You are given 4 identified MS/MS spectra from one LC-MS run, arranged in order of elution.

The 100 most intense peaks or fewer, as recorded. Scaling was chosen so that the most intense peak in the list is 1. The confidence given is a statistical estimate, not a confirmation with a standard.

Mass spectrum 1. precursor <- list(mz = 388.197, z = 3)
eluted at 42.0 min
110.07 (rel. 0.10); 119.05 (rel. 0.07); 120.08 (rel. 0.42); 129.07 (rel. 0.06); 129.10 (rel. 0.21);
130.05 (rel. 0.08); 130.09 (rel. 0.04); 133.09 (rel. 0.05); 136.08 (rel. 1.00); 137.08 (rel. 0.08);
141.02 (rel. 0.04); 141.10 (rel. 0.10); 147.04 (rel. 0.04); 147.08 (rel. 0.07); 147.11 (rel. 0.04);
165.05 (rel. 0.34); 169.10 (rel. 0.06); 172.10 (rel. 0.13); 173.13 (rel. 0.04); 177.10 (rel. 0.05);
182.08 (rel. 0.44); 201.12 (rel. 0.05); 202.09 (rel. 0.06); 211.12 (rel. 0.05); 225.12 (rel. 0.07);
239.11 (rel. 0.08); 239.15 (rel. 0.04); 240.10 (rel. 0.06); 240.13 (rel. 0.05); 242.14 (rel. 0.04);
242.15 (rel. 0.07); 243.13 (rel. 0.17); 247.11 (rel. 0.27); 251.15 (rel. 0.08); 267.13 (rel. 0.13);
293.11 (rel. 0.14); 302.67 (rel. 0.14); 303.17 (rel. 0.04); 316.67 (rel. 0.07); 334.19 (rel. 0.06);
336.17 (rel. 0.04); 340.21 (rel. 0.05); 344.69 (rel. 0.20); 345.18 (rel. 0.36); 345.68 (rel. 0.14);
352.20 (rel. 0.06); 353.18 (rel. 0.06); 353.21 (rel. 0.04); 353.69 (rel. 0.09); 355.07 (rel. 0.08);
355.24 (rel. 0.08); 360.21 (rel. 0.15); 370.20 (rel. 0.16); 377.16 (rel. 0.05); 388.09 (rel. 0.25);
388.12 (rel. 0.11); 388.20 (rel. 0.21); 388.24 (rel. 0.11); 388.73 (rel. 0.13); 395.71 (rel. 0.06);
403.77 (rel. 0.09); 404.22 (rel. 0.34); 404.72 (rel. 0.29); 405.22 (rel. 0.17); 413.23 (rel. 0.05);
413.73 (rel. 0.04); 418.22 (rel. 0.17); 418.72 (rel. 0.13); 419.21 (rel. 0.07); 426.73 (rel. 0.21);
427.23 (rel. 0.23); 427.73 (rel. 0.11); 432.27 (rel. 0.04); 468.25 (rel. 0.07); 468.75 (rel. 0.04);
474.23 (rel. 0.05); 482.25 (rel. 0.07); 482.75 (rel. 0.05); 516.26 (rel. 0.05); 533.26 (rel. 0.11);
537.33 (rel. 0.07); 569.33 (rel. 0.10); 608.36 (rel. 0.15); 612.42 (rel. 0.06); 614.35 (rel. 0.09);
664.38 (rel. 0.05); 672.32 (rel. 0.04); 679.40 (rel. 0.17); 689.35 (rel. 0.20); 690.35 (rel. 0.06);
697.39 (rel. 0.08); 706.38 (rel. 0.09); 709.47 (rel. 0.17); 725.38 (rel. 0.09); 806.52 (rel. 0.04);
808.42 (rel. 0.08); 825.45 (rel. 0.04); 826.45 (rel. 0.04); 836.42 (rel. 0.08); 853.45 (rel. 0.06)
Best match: QQHRVGFQY
P(correct): 90%
Elemental formula: C52H75N17O14
Explained intensity: 44%
Precursor neutral mass: 1161.569 Da
Explained peaks:
- imm. H, 110.07
- imm. F, 120.08
- imm. Y, 136.08
- imm. Y isotope, 137.08
- y1, 182.08
- b2-H2O, 239.11
- b2-NH3, 240.10
- b4-NH3++, 267.13
- y2-NH3, 293.11
- b5-NH3++, 316.67
- b6-H2O++, 344.69
- b6-NH3++, 345.18
- b6-NH3++ isotope, 345.68
- b6++, 353.69
- b3-NH3, 377.16
- precursor+++, 388.20
- b7-H2O++, 418.22
- b7-NH3++, 418.72
- b7-NH3++ isotope, 419.21
- b7++, 427.23
- b7++ isotope, 427.73
- b8-H2O++, 482.25
- b8-NH3++, 482.75
- b4-NH3, 533.26
- b6-NH3, 689.35
- b6-NH3 isotope, 690.35
- b6, 706.38
- a7, 825.45
- a7 isotope, 826.45
- b7-NH3, 836.42
- b7, 853.45

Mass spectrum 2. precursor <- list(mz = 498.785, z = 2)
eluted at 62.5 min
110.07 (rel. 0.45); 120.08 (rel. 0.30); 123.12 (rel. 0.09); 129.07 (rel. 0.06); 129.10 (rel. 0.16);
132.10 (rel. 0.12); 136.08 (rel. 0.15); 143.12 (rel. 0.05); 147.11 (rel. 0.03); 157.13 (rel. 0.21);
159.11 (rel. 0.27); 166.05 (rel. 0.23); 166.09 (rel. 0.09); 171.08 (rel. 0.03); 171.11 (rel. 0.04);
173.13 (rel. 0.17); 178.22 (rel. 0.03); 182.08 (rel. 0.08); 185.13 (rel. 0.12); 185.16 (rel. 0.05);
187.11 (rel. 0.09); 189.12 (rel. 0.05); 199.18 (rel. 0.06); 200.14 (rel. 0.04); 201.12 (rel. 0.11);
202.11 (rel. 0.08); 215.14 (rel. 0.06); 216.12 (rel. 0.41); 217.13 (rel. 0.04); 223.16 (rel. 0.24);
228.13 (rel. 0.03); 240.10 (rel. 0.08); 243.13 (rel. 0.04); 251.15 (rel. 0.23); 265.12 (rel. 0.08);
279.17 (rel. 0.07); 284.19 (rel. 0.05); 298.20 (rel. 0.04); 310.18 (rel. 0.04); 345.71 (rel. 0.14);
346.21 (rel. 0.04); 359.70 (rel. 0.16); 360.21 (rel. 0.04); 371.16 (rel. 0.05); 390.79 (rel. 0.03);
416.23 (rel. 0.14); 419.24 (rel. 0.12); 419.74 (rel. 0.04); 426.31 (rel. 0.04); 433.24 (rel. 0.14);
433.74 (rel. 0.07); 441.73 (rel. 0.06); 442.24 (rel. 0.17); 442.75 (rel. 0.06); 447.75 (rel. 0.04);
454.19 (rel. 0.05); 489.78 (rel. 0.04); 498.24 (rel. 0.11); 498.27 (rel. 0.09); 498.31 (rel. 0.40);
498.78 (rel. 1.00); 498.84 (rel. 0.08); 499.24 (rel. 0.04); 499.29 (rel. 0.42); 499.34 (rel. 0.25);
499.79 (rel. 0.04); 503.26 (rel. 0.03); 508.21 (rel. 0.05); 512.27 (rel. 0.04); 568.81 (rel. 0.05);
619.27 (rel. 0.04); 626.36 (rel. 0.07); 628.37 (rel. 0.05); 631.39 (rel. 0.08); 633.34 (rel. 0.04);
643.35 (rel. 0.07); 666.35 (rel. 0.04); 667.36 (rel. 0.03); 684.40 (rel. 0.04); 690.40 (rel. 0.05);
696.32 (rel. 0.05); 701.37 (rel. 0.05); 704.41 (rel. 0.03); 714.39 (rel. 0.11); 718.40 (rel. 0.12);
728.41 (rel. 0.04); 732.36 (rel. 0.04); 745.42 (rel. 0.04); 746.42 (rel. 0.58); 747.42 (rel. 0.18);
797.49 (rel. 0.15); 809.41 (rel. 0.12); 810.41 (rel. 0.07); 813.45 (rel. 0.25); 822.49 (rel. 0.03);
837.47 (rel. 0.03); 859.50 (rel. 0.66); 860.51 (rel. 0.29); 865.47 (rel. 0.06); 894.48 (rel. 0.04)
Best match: HLDRPVFL
P(correct): 99%
Elemental formula: C47H73N13O11
Explained intensity: 45%
Precursor neutral mass: 995.555 Da
Explained peaks:
- imm. H, 110.07
- imm. F, 120.08
- y1, 132.10
- a2, 223.16
- b2, 251.15
- y2, 279.17
- b6++, 359.70
- b6++ isotope, 360.21
- b7++, 433.24
- b7++ isotope, 433.74
- precursor-H2O++, 489.78
- precursor++, 498.78
- precursor++ isotope, 499.29
- precursor++ 2nd isotope, 499.79
- y5, 631.39
- a6, 690.40
- b6-NH3, 701.37
- b6, 718.40
- y6-H2O, 728.41
- y6, 746.42
- y6 isotope, 747.42
- a7, 837.47
- y7, 859.50
- y7 isotope, 860.51
- b7, 865.47

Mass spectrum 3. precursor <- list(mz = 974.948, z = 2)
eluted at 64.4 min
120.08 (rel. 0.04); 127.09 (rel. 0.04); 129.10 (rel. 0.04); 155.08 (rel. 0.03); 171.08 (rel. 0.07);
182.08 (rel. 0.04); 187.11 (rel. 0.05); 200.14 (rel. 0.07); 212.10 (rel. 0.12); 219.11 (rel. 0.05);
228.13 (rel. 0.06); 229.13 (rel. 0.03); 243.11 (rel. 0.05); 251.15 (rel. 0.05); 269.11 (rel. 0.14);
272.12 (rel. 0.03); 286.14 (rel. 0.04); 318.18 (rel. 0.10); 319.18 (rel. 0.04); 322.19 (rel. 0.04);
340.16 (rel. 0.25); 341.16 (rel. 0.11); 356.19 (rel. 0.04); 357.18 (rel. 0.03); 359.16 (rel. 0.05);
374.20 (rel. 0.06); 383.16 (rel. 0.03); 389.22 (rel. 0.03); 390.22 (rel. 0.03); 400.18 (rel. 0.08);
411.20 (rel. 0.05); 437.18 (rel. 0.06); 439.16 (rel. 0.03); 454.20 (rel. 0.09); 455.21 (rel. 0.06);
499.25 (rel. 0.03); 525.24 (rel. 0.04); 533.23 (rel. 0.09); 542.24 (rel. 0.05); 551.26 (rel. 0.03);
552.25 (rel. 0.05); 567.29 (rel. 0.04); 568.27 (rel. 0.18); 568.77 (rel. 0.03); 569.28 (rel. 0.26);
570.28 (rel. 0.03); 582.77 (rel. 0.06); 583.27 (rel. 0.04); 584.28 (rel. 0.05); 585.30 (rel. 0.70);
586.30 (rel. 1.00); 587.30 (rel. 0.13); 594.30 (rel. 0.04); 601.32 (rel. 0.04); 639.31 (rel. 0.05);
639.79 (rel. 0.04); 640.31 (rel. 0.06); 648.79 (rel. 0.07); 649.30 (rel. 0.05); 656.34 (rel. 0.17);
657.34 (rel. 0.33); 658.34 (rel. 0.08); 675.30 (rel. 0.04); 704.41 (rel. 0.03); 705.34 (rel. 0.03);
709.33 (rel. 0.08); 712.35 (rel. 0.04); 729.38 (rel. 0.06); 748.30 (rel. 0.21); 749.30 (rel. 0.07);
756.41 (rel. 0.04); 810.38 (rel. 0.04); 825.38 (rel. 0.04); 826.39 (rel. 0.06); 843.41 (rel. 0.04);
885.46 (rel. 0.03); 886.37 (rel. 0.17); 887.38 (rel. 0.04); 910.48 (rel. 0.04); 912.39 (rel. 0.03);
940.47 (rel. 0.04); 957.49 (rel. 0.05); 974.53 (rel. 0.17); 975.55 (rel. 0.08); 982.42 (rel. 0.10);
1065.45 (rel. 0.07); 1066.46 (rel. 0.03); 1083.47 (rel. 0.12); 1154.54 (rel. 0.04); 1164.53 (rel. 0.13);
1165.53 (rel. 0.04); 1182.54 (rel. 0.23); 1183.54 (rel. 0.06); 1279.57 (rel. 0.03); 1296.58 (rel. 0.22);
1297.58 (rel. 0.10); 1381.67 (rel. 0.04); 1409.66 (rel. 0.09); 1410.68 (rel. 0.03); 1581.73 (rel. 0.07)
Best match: LHAGSGADTGDTVNIGDVSY
P(correct): 99%
Elemental formula: C81H125N23O33
Explained intensity: 27%
Precursor neutral mass: 1947.881 Da
Explained peaks:
- y1, 182.08
- b2, 251.15
- y2, 269.11
- int. GDV, 272.12
- int. IGD, 286.14
- b3, 322.19
- int. GDVS, 359.16
- int. NIGD, 400.18
- b12-H2O++, 533.23
- b12++, 542.24
- b13-H2O++, 582.77
- b13-H2O++ isotope, 583.27
- b7, 594.30
- b14-H2O++, 639.79
- b14++, 648.79
- b14++ isotope, 649.30
- b15++, 705.34
- b8, 709.33
- b9, 810.38
- b11, 982.42
- b12-H2O, 1065.45
- b12-H2O isotope, 1066.46
- b12, 1083.47
- a13, 1154.54
- b13-H2O, 1164.53
- b13-H2O isotope, 1165.53
- b13, 1182.54
- b13 isotope, 1183.54
- b14, 1296.58
- b14 isotope, 1297.58
- a15, 1381.67
- b15, 1409.66
- b15 isotope, 1410.68

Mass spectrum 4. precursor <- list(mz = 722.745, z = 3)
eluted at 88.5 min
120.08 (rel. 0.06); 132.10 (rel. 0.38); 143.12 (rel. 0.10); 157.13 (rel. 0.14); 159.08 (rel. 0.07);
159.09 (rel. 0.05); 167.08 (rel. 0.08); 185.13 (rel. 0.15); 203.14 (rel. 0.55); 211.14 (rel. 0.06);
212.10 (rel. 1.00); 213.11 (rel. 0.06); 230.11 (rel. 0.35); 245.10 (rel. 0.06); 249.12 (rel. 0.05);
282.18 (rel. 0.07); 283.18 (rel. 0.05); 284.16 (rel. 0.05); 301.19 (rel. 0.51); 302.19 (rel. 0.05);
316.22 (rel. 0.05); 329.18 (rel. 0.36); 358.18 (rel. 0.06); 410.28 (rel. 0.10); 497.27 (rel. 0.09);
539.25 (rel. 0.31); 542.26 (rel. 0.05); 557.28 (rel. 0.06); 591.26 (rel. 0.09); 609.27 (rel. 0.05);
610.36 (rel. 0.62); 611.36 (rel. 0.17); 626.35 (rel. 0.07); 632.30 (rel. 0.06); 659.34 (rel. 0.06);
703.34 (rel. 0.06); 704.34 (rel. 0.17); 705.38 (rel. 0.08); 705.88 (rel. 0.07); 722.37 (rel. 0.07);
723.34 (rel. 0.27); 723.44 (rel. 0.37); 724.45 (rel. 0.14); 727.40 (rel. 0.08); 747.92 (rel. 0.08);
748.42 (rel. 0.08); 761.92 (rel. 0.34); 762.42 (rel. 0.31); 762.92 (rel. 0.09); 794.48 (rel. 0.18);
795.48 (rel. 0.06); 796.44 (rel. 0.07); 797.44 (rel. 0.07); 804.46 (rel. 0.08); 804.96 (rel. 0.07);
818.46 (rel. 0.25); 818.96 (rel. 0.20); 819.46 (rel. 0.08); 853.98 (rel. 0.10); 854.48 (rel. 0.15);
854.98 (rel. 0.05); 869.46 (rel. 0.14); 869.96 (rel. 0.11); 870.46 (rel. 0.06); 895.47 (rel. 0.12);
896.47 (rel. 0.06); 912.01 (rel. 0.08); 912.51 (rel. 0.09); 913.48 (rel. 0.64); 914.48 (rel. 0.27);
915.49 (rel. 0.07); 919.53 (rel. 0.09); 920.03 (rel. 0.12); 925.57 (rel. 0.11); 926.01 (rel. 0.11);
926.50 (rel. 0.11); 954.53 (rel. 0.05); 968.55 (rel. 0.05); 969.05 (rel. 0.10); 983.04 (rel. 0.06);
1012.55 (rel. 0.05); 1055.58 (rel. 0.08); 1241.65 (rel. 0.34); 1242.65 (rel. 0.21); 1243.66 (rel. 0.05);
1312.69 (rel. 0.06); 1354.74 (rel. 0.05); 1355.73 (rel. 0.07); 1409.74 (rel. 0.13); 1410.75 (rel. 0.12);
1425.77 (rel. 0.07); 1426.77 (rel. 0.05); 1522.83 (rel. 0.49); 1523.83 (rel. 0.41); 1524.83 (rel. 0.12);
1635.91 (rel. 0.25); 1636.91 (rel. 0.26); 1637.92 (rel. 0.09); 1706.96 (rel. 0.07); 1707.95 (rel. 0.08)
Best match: ASAVPLAKTDTWPKDVGILAL
P(correct): 99%
Elemental formula: C100H164N24O29
Explained intensity: 42%
Precursor neutral mass: 2165.213 Da
Explained peaks:
- y1, 132.10
- b2, 159.08
- imm. W, 159.09
- y2-H2O, 185.13
- y2, 203.14
- b3-H2O, 212.10
- b3-H2O isotope, 213.11
- b3, 230.11
- int. PLA, 282.18
- a4, 301.19
- a4 isotope, 302.19
- y3, 316.22
- b4, 329.18
- int. PLAK, 410.28
- int. PKDVG, 497.27
- b7, 610.36
- b7 isotope, 611.36
- int. PLAKTD, 626.35
- b17++, 869.46
- b17++ isotope, 869.96
- b17++ 2nd isotope, 870.46
- y17++, 919.53
- y17++ isotope, 920.03
- y9, 925.57
- b18++, 926.01
- b10, 954.53
- y18++, 969.05
- b11, 1055.58
- b12, 1241.65
- b12 isotope, 1242.65
- b12 2nd isotope, 1243.66

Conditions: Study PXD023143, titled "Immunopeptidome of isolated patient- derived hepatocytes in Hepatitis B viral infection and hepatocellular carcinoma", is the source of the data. The biological source of the sample is Homo sapiens. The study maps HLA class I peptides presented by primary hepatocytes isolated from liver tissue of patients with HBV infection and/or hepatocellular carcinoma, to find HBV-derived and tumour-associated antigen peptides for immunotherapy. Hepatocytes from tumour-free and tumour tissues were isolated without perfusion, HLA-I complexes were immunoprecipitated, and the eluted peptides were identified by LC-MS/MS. The sample: extract: HLA-I bound peptides (immunoprecipitation). Note that the peptides were measured with no protease digestion. Peptides were fragmented with HCD and the spectra were recorded on Orbitrap Fusion Lumos.